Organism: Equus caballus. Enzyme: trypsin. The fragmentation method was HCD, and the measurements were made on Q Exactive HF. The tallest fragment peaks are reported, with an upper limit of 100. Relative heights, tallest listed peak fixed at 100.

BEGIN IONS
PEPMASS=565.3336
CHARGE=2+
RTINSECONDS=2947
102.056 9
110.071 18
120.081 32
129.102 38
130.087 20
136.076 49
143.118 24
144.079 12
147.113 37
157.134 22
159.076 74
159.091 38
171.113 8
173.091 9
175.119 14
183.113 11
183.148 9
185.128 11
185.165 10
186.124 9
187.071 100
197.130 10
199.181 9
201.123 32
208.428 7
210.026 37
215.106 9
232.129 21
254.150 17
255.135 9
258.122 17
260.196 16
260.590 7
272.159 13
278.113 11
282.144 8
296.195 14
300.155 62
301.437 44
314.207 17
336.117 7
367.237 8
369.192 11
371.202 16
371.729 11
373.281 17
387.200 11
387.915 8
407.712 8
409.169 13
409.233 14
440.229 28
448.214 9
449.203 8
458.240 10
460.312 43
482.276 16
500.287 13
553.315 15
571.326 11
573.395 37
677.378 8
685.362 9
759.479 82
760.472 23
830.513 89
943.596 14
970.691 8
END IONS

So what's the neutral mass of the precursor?
Neutral mass = 2 × (m/z − 1.00728) = 1128.653 Da.

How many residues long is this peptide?
Peptide length = 10 residues.

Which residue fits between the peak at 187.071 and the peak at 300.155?
That is a gap of 113.084, so it matches leucine or isoleucine (L/I) (residue mass 113.084).

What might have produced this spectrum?
DALAWLSLIK
How sure: 99%
Competing matches: none close

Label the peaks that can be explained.
y1 147.113
y2 260.196
y3 373.281
y4 460.312
y5 573.395
y6 759.479
y7 830.513
y8 943.596
b2 187.071
b3 300.155
y1-H2O 129.102
y1-NH3 130.087
y6-NH3^2 371.729
b3-H2O 282.144
a2 159.076
a3 272.159
internal AL-CO 157.134
internal LS-H2O 183.113
internal AL 185.128
internal LS 201.123
internal AW 258.122
internal LSL-H2O 296.195
internal LSL 314.207
internal WLS-H2O 369.192
internal WLS 387.200
internal AWLS 458.240
internal WLSL 500.287
W immonium 159.091

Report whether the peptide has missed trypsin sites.
None were missed.

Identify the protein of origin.
Deoxyribose-phosphate aldolase (DERA, A0A3Q2HI48), residues 264 to 273 (shared; other genes: 1).

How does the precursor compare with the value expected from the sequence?
The error is -1.5 ppm relative to the theoretical m/z of 565.3344.